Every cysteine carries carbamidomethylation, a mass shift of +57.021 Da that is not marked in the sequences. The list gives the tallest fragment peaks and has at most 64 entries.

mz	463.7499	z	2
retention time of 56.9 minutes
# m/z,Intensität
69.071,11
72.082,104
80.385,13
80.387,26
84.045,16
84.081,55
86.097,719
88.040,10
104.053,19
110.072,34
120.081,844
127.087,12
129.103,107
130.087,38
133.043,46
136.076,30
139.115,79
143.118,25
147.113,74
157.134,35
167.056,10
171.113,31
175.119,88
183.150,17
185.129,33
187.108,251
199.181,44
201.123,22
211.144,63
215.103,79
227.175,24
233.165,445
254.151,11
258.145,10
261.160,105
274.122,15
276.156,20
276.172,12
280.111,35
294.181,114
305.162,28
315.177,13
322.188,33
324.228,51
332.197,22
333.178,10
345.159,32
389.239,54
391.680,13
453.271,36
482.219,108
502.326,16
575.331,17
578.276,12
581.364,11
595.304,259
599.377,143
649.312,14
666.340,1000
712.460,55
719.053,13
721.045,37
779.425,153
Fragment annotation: y1 +R 175.119 | y2 +F 322.188 | y3 +C 482.219 | y4 +L 595.304 | y5 +A 666.340 | y6 +L 779.425 | b2 +FL 261.160 | b3 +A 332.197 | y2-NH3 305.162 | y4-NH3 578.276 | y5-NH3 649.312 | a2 233.165 | internal LA-CO 157.134 | internal LA 185.129 | internal LC 274.122 | internal ALC 345.159 | Imm-L/I 86.097 | Imm-F 120.081 | Imm-C(cam) 133.043
Candidate: FLALCFR (confidence 99%)
PTMs: only the fixed ones
Formula: C44H67N11O9S
Share of listed intensity explained: 68%
Bonds covered: 6 of 6
Protein: Tetratricopeptide repeat protein (FUT82_03785, A0A0B7GX30)
Likely interfering peptide: DVLPLLEK, charge 2, m/z 463.78; its peaks: y1 147.113 | b2 215.103 | y2 276.156 | y3 389.239 | y4 502.326 | y5 599.377 | y6 712.460

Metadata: Sample conditions: organism: Treponema phagedenis; material: cell pellet. Enzymatic digestion was performed using trypsin. MS instrument: Q Exactive.